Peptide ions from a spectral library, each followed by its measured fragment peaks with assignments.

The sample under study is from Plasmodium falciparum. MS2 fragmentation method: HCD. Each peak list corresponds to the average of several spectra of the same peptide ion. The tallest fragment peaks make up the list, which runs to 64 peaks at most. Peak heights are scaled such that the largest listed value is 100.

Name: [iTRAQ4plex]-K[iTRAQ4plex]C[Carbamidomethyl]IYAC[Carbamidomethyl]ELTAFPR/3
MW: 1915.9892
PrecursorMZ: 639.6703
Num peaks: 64
110.072 33
129.103 28
133.043 15 imm C(cam)
136.076 50 imm Y
140.082 5
145.108 26 tag ion
145.114 6
158.093 8 y1-NH3
159.092 10
173.092 8 internal TA
175.119 51 y1
177.103 6
197.129 6 internal LT-H2O
212.140 6
215.139 9 internal LT
228.135 6
228.183 8
251.151 5
255.146 42 y2-NH3
258.194 8
272.173 19 y2
275.176 27
285.156 20
289.173 41 b2++
290.081 14 internal C[Carbamidomethyl]E
291.215 48
300.210 6
330.716 8
331.717 100
344.714 6
345.715 59 b3++
362.253 8
402.215 9 y3-NH3
402.248 8
404.301 6
413.249 50
419.241 13 y3
426.246 6
426.750 7
427.247 49 b4++
448.769 6
462.766 35 b5++
471.277 7
486.329 8
490.279 33 y4
497.277 23
528.784 24
542.781 14 b6++
561.797 11
577.339 9 b2
591.328 64 y5
607.303 30 b7++
653.389 8
662.429 8 a3
690.424 14 b3
704.411 43 y6
825.492 6 a4
833.454 27 y7
834.460 27 y7 M+1
853.488 15 b4
924.525 11 b5
993.479 27 y8
1064.521 24 y9
1227.585 9 y10
How sure: confident, 99%

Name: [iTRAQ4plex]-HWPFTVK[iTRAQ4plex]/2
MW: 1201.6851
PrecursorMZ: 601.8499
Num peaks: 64
110.072 15 imm H
127.087 10
129.103 9
130.087 2
136.076 12
145.109 31 tag ion
147.113 4
156.077 3
159.092 5 imm W
170.060 3
175.119 7
179.065 18
181.069 9
182.073 9
183.113 2 internal TV-H2O
183.150 2
197.129 2
201.124 3 internal TV
215.140 3
217.134 4 internal PF-CO
228.135 3
228.183 6
229.119 3
230.199 2
245.129 6 internal PF
246.194 3
254.173 5 a1
258.194 3
260.137 5
282.169 24 b1
289.213 3
291.216 83 y1
296.151 4
324.147 7
328.167 6 internal PFT-H2O
346.177 8 internal PFT
348.237 2
373.223 3
388.270 10
390.284 25 y2
392.264 10
402.249 6
404.300 7
420.260 8
427.235 3
430.245 7
440.254 4 a2
445.247 2 internal PFTV
468.249 11 b2
473.323 2 y3-H2O
491.333 27 y3
541.796 2
591.352 3
617.383 7
638.402 13 y4
691.428 2
717.445 8 y5-H2O
733.451 4
734.454 4
735.455 100 y5
903.525 3 y6-H2O
904.513 3 y6-NH3
921.534 23 y6
1058.595 15
How sure: confident, 99%